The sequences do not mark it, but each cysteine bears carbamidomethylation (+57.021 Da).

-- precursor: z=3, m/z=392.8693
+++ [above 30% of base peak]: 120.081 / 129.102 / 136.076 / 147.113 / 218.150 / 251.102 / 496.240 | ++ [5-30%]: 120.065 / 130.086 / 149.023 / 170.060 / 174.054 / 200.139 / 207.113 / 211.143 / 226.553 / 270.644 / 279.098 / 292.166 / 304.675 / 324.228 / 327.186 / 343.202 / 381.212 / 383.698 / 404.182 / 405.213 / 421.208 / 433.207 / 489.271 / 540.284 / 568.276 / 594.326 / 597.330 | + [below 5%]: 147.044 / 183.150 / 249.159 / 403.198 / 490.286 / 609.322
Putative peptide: YKEFIDYAK
Match confidence: 99%
Other contenders: none
Modifications: none
Matched intensity: 74%
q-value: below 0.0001
Observed mass: 1175.586 Da
Fragment annotation:
120.081 → Imm-F
129.102 → y1-18
130.086 → y1-17
136.076 → Imm-Y
147.113 → y1
200.139 → y2-18
218.150 → y2
251.102 → internal DY-28
279.098 → internal DY
292.166 → b2
381.212 → y3
403.198 → b3-18
404.182 → b3-17
405.213 → internal KEF
421.208 → b3
496.240 → y4
540.284 → a4
568.276 → b4
609.322 → y5

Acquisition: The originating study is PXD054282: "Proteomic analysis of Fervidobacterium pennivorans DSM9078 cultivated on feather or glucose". Source organism: Fervidobacterium pennivorans DSM 9078. Sample conditions: strain: DSM 9078; genome: CP003260. For digestion, trypsin was used. Spectra from Orbitrap Exploris 480.